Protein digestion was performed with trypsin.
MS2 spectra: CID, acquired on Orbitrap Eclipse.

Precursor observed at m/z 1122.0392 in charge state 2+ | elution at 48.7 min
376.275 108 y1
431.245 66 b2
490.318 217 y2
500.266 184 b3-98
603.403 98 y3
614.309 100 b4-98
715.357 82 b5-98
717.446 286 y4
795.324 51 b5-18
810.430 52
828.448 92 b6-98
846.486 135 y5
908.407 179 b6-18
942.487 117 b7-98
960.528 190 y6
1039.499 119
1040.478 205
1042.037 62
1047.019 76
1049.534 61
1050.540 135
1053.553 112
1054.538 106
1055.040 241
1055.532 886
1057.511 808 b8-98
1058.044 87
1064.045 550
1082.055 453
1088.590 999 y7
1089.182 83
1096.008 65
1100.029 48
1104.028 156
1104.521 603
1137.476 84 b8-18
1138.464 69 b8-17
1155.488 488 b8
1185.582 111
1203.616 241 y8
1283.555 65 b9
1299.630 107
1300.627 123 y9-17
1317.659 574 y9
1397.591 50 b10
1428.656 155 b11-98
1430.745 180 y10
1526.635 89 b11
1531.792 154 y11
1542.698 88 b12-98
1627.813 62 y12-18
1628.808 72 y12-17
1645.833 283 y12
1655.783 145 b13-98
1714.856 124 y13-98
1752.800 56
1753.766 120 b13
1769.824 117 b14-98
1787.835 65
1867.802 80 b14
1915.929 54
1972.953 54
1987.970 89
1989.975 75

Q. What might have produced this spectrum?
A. (+229.16)-SNS(+79.97)NTINDQNENINK(+229.16)
Probability: 0.95

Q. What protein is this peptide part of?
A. Dual 3',5'-cyclic-AMP and -GMP phosphodiesterase beta (PDEbeta, Q8I6Z7), residues 28 to 42.

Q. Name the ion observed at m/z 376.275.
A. Ion y1 is the peak at m/z 376.275: the last residue (K), charge 1+.

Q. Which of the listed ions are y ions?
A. y1, y2, y3, y4, y5, y6, y7, y8, y9, y10, y11 and y12.